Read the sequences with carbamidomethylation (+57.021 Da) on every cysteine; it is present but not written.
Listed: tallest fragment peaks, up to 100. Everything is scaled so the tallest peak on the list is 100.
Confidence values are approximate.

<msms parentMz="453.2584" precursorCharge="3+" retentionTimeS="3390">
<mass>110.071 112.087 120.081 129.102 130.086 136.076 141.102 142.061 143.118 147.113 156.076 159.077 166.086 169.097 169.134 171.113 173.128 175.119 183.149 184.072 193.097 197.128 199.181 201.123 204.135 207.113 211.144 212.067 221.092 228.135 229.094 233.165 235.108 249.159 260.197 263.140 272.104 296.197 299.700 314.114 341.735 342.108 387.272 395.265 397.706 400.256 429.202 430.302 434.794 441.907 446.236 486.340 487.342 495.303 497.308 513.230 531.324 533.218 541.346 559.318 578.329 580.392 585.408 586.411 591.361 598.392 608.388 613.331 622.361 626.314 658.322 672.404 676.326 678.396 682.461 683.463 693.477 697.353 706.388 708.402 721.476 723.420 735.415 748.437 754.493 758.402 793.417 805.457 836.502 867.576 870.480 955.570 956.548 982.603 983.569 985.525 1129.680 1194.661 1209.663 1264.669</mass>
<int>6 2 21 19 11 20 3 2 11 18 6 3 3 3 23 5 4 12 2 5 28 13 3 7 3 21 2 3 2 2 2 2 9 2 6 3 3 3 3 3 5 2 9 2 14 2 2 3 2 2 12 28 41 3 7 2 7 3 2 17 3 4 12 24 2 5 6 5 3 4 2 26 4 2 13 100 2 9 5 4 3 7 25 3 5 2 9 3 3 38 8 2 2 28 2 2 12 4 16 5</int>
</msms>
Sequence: NNFDLRPAGIIK
Estimated confidence: 0.99
Modified residues: none
Molecular formula: C61H100N18O17
Monoisotopic mass: 1356.7514 Da
Explained intensity: 20%
Cleavages seen: 9 of 11
Order not shown by the fragments: P7-A8, G9-I10
Annotated peaks: 112.087 is Imm-R-NH3 | 120.081 is Imm-F | 129.102 is y1-H2O | 130.086 is y1-NH3 | 147.113 is y1 | 212.067 is b2-NH3 | 229.094 is b2 | 260.197 is y2 | 299.700 is y6++ | 430.302 is y4 | 598.392 is y6 | 622.361 is y11++ | 754.493 is y7 | 867.576 is y8 | 982.603 is y9 | 1129.680 is y10

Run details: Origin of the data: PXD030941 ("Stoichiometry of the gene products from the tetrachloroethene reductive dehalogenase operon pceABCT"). Cleaved with trypsin. The spectra were recorded on Orbitrap Exploris 480.